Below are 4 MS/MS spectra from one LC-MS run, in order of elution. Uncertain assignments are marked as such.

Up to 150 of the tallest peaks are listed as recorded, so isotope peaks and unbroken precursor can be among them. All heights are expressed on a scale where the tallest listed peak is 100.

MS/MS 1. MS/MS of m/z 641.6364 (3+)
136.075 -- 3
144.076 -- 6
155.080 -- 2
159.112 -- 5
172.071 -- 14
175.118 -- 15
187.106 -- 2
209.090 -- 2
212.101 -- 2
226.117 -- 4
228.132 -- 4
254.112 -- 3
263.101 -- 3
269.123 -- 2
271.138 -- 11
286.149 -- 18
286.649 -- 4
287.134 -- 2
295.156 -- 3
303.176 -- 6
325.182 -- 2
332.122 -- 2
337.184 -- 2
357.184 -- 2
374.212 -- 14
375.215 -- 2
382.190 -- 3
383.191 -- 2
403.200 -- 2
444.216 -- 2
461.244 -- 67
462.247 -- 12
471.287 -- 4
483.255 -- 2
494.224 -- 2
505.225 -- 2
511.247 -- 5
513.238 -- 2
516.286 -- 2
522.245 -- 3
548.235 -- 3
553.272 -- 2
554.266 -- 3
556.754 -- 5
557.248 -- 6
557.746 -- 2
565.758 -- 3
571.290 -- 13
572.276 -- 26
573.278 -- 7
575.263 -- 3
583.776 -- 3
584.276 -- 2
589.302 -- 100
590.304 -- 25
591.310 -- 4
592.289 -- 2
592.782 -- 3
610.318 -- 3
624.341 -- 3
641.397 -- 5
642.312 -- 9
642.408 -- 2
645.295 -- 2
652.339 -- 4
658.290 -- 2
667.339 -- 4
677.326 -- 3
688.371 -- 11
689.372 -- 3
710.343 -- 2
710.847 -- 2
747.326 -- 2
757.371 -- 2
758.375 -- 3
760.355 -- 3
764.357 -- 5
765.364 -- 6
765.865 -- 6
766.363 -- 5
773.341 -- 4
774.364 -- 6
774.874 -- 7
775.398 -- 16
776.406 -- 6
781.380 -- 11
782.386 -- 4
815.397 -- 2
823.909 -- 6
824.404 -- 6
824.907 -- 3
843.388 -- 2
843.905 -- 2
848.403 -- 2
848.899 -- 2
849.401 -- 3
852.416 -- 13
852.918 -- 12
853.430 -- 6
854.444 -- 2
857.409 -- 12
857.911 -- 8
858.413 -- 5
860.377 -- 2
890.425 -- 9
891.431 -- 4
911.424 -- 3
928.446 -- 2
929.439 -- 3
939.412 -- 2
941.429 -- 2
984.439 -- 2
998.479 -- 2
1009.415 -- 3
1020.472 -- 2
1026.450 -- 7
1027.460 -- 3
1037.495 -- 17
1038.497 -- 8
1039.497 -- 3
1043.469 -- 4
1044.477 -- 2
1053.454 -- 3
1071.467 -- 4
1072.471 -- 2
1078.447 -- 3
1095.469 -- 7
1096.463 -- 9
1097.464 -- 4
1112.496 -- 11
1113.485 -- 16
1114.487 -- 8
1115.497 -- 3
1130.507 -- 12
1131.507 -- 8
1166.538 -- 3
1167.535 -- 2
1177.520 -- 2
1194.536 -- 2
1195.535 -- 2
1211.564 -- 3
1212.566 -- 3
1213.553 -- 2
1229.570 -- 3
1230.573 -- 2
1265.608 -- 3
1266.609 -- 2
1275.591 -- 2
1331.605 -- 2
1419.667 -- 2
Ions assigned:
175.118 → y1+ +R
303.176 → y2+ +Q
374.212 → y3+ +A
461.244 → y4+ +S
589.302 → y5+ +Q
295.156 → y5++
688.371 → y6+ +V
775.398 → y7+ +S
890.425 → y8+ +D
1037.495 → y9+ +F
1166.538 → y10+ +E
583.776 → y10++
1265.608 → y11+ +V
172.071 → b2+ +NG
271.138 → b3+ +V
658.290 → b6+ +QAM(+57.02)
286.149 → y2-NH3+
357.184 → y3-NH3+
444.216 → y4-NH3+
571.290 → y5-H2O+
572.276 → y5-NH3+
758.375 → y7-NH3+
1020.472 → y9-NH3+
575.263 → y10-NH3++
254.112 → b3-NH3+
144.076 → a2+
159.112 → int. SV-CO
187.106 → int. SV
228.132 → int. VQ
263.101 → int. FD
269.123 → int. QSA-H2O
287.134 → int. QSA
375.215 → y3+ M+1
462.247 → y4+ M+1
573.278 → y5-NH3+ M+1
584.276 → y10++ M+1
590.304 → y5+ M+1
591.310 → y5+ M+2
689.372 → y6+ M+1
776.406 → y7+ M+1
891.431 → y8+ M+1
1038.497 → y9+ M+1
1039.497 → y9+ M+2
1167.535 → y10+ M+1
1266.609 → y11+ M+1
Match: NGVQAM(+57.02)VEFDSVQSAQR, 65% / anything else, 35%

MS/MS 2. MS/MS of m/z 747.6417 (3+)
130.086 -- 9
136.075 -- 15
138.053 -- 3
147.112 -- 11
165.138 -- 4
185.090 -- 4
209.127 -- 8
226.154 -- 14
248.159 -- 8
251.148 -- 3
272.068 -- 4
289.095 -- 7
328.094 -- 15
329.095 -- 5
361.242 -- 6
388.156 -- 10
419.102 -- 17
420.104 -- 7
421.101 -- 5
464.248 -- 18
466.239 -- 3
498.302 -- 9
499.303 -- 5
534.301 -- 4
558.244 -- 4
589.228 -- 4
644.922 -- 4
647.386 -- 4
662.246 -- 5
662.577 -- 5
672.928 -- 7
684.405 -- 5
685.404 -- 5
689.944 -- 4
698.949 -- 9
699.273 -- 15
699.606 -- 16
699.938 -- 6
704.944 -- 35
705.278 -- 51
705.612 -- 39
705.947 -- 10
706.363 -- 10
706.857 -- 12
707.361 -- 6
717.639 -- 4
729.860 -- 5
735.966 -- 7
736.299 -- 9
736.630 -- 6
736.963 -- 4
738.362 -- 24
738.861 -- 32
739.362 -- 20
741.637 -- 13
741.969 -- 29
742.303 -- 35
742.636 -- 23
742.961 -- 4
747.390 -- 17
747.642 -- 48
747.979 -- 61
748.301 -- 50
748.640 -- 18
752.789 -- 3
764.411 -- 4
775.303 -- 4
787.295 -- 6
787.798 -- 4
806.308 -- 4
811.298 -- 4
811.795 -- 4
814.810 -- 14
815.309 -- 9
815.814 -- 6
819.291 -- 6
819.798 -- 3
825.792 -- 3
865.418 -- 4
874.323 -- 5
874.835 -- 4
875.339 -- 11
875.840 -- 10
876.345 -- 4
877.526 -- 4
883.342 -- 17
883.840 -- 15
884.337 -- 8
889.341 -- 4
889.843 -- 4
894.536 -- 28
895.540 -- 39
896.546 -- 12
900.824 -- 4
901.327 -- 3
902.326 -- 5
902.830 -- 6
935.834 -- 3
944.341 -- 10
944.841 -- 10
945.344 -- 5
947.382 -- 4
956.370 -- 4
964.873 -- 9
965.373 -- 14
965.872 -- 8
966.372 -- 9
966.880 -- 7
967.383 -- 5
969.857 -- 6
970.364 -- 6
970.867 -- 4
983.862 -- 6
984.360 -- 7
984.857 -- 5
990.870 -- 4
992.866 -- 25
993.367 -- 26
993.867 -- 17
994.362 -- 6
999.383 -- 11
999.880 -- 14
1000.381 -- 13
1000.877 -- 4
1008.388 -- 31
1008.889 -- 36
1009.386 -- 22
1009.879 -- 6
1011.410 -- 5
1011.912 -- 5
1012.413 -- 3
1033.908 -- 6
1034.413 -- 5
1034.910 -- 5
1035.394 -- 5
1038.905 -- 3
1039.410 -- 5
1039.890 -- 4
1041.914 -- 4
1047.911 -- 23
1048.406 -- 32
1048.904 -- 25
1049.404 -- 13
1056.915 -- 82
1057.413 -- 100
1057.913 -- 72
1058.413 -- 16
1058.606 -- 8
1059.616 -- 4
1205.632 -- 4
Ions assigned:
147.112 → y1+ +K
464.248 → y4+ +PGY
1035.394 → y8+
814.810 → y13++
883.342 → y14++ +H
964.873 → y15++ +Y
1008.388 → y16++ +S
1056.915 → y17++ +P
704.944 → y17+++
226.154 → b2+ +KP
752.789 → b12++
889.341 → b14++ +C(+57.02)L
1047.911 → b17++ +PGY
130.086 → y1-NH3+
806.308 → y13-NH3++
874.835 → y14-NH3++
956.370 → y15-NH3++
999.383 → y16-H2O++
1048.406 → y17-NH3++
209.127 → b2-NH3+
1038.905 → b17-H2O++
1039.410 → b17-NH3++
741.637 → p-H2O+++
741.969 → p-NH3+++
747.642 → p+++
136.075 → Imm-Y
705.278 → y17+++ M+1
705.612 → y17+++ M+2
705.947 → y17+++ M+3
742.303 → p-NH3+++ M+1
742.636 → p-NH3+++ M+2
747.979 → p+++ M+1
815.309 → y13++ M+1
815.814 → y13++ M+2
883.840 → y14++ M+1
884.337 → y14++ M+2
889.843 → b14++ M+1
965.373 → y15++ M+1
965.872 → y15++ M+2
966.372 → y15++ M+3
999.880 → y16-H2O++ M+1
1000.381 → y16-H2O++ M+2
1000.877 → y16-H2O++ M+3
1008.889 → y16++ M+1
1009.386 → y16++ M+2
1009.879 → y16++ M+3
1048.904 → y17-NH3++ M+1
1049.404 → y17-NH3++ M+2
1057.413 → y17++ M+1
1057.913 → y17++ M+2
1058.413 → y17++ M+3
Match: KPSYHGYNQMMEC(+57.02)LPGYK with a calcium ion in place of two protons (+37.947 Da); the site is not settled, 90%
Source protein: Latent-transforming growth factor beta-binding protein 1 (LTBP1, Q14766)
Taxon: Homo sapiens

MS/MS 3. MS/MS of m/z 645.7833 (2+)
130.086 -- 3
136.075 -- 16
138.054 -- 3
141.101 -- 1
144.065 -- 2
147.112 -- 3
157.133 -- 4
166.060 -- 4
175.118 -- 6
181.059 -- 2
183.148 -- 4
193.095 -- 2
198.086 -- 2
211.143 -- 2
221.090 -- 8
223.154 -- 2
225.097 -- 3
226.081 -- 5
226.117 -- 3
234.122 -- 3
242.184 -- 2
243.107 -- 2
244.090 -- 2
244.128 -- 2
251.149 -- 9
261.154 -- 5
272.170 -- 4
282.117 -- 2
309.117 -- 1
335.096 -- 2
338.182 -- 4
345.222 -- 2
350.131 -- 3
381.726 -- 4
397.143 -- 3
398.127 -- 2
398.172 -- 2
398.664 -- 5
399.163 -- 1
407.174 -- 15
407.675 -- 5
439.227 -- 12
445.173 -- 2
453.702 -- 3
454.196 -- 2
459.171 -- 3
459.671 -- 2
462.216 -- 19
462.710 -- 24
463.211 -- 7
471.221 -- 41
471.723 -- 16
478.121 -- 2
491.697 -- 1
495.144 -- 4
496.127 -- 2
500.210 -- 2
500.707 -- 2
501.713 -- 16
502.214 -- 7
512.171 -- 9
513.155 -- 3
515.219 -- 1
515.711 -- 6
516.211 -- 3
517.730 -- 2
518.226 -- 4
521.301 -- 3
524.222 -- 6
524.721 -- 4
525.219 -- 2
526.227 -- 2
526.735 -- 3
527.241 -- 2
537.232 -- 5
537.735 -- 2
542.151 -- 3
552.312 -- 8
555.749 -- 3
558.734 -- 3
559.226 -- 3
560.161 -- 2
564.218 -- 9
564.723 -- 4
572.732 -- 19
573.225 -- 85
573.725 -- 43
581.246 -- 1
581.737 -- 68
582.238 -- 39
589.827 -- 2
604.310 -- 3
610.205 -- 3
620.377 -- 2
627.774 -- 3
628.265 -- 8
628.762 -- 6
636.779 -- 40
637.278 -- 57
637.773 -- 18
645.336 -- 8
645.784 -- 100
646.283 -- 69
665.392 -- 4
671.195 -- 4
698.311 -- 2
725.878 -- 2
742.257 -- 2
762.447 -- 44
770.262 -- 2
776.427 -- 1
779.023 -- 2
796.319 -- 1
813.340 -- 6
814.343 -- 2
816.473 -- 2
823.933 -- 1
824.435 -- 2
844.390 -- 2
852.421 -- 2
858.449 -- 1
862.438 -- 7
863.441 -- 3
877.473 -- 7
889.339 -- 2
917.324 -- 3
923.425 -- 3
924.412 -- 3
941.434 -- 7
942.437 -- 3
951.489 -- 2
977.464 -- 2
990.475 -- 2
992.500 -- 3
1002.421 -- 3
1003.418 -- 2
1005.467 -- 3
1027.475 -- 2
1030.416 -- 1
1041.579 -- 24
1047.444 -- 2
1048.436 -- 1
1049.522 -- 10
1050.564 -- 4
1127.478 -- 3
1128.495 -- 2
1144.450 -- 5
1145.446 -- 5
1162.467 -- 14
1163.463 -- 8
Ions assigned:
147.112 → y1+ +K
261.154 → y2+ +N
521.301 → y4+ +FI
620.377 → y5+ +V
844.390 → y7+ +GE(+37.95)
941.434 → y8+ +P
471.221 → y8++
1127.478 → y10+ +GE
221.090 → b2+ +YG
350.131 → b3+ +E
671.195 → b6+ +PGE(+37.95)
770.262 → b7+ +V
917.324 → b8+ +F
1030.416 → b9+ +I
1144.450 → b10+ +N
130.086 → y1-NH3+
244.128 → y2-NH3+
923.425 → y8-H2O+
924.412 → y8-NH3+
462.216 → y8-H2O++
462.710 → y8-NH3++
526.735 → y9-H2O++
555.749 → y10-NH3++
193.095 → a2+
889.339 → a8+
1002.421 → a9+
636.779 → p-H2O++
637.278 → p-NH3++
645.784 → p++
136.075 → Imm-Y
463.211 → y8-NH3++ M+1
471.723 → y8++ M+1
527.241 → y9-H2O++ M+1
646.283 → p++ M+1
942.437 → y8+ M+1
1003.418 → a9+ M+1
1145.446 → b10+ M+1
Match: YGEPGEVFINK and a calcium ion in place of two protons (+37.947 Da), position not fixed by the fragments, 90%
Source protein: Splicing factor, proline- and glutamine-rich (SFPQ, P23246)
Taxon: Homo sapiens

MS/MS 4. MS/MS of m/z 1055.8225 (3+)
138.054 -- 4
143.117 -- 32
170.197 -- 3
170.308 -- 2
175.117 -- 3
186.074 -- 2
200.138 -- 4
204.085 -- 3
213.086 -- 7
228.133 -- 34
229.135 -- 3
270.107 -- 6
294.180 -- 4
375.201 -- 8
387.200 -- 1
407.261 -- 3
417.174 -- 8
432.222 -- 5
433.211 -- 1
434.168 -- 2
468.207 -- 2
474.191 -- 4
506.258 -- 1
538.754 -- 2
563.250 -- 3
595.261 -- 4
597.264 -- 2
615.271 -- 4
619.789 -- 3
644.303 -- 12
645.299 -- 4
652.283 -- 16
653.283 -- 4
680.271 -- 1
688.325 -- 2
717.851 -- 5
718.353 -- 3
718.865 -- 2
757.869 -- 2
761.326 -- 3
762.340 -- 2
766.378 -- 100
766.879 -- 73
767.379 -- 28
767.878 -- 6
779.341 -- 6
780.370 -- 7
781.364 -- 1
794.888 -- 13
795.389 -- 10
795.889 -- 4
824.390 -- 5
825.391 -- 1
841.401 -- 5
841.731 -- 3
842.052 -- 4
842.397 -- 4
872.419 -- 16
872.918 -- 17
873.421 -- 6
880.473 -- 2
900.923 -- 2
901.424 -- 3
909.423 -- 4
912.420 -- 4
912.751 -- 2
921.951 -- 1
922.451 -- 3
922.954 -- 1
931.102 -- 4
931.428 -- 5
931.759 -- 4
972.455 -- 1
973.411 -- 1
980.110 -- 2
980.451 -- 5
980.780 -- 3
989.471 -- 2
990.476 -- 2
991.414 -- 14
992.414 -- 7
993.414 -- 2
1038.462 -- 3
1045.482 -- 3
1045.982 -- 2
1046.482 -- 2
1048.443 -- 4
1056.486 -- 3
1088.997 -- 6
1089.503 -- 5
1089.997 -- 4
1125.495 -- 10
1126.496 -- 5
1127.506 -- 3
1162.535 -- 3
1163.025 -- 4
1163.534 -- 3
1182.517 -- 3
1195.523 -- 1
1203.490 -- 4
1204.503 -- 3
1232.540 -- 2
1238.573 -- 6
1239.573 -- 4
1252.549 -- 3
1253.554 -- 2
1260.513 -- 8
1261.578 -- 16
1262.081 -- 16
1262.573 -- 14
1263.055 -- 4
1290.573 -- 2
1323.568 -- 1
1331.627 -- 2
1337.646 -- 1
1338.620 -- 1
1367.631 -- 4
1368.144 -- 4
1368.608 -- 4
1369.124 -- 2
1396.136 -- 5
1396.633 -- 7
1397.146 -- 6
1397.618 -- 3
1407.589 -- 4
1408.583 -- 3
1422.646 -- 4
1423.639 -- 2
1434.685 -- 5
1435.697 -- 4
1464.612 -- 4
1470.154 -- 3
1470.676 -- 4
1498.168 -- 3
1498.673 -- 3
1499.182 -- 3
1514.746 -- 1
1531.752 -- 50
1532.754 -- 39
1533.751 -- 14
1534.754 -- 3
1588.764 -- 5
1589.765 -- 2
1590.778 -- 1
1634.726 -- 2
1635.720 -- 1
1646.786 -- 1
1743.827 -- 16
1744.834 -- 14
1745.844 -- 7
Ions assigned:
175.117 → y1+ +R
595.261 → y4+ +PC(+57.02)Y
652.283 → y5+ +G
780.370 → y6+ +K
909.423 → y7+ +E
1038.462 → y8+ +E
1125.495 → y9+ +S
563.250 → y9++
1238.573 → y10+ +I
619.789 → y10++
1337.646 → y11+ +V
1434.685 → y12+ +P
717.851 → y12++
1531.752 → y13+ +P
766.378 → y13++
1646.786 → y14+ +D
1743.827 → y15+ +P
872.419 → y15++
921.951 → y16++ +V
1045.482 → y18++ +SC(+57.02)
1088.997 → y19++ +S
1162.535 → y20++ +F
1261.578 → y22++ +PT
1367.631 → y24++ +PD
1396.136 → y25++ +G
980.110 → y26+++ +F
1498.168 → y27++ +G
228.133 → b2+ +(+57.02)-IG
375.201 → b3+ +F
432.222 → b4+ +G
644.303 → b6+ +PD
989.471 → b9+ +PTF
1323.568 → b12+ +SSC(+57.02)
1422.646 → b13+ +V
1634.726 → b15+ +PD
1514.746 → y13-NH3+
757.869 → y13-NH3++
824.390 → b8-H2O+
143.117 → a1+
200.138 → a2+
213.086 → int. PD
270.107 → int. GPD
294.180 → int. PPV
407.261 → int. PPVI
417.174 → int. FGPD
434.168 → int. SSC(+57.02)V
506.258 → int. PDPPV
680.271 → int. PTFSSC(+57.02)
229.135 → b2+ M+1
653.283 → y5+ M+1
718.353 → y12++ M+1
766.879 → y13++ M+1
767.379 → y13++ M+2
767.878 → y13++ M+3
825.391 → b8-H2O+ M+1
872.918 → y15++ M+1
873.421 → y15++ M+2
980.451 → y26+++ M+1
980.780 → y26+++ M+2
990.476 → b9+ M+1
1045.982 → y18++ M+1
1046.482 → y18++ M+2
1089.503 → y19++ M+1
1089.997 → y19++ M+2
1126.496 → y9+ M+1
1127.506 → y9+ M+2
1239.573 → y10+ M+1
1262.081 → y22++ M+1
1262.573 → y22++ M+2
1368.144 → y24++ M+1
1396.633 → y25++ M+1
1397.146 → y25++ M+2
1423.639 → b13+ M+1
1435.697 → y12+ M+1
1498.673 → y27++ M+1
1499.182 → y27++ M+2
1532.754 → y13+ M+1
1533.751 → y13+ M+2
1534.754 → y13+ M+3
1635.720 → b15+ M+1
1744.834 → y15+ M+1
1745.844 → y15+ M+2
Match: (+57.02)-IGFGPDPTFSSC(+57.02)VPDPPVISEEKGPC(+57.02)YR, 85% / anything else, 15%
Modified residues: carbamidomethylation on the N-terminus, carbamidomethylation on C12 and carbamidomethylation on C26
Intensity explained: 76%
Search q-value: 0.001
Source protein: Latent-transforming growth factor beta-binding protein 1 (LTBP1, Q14766)
Taxon: Homo sapiens

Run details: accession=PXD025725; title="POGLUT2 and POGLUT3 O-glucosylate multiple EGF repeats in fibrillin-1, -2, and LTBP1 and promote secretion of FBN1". Taxonomy: Homo sapiens. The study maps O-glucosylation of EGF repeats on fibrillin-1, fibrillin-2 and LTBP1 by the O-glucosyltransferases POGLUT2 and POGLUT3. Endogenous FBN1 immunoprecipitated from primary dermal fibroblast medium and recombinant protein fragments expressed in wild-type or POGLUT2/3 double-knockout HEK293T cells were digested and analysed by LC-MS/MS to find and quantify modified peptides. Recorded for this sample: strain: HEK293T; material: recombinant protein purified from conditioned medium; genotype: wild type; protein: LTBP1. The proteins had been digested by trypsin. Acquisition details: instrument Q Exactive, fragmentation HCD.